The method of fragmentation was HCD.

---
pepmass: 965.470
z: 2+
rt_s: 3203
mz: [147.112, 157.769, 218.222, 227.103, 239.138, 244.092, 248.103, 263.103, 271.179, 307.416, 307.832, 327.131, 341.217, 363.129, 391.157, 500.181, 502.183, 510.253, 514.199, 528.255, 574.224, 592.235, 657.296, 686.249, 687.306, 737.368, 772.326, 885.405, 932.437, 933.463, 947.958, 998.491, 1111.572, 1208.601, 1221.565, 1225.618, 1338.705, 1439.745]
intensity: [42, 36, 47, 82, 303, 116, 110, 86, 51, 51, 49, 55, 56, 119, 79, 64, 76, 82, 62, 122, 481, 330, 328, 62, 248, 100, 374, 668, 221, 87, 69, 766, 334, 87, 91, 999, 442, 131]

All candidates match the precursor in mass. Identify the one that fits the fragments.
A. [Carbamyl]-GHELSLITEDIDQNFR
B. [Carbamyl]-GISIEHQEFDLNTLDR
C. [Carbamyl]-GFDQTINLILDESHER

Pick C, [Carbamyl]-GFDQTINLILDESHER.

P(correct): 99%
Ion assignments: 1225.618 (y_10); 998.491 (y_8); 885.405 (y_7); 574.224 (b_5-H2O); 1338.705 (y_11); 772.326 (y_6); 1111.572 (y_9); 592.235 (b_5); 657.296 (y_5); 687.306 (b_6-H2O); 932.437 (b_8); 1439.745 (y_12); 528.255 (y_4); 363.129 (b_3); 244.092 (internal DQ); 248.103 (b_2); 1208.601 (y_10-NH3); 263.103 (internal FD); 341.217 (internal INL)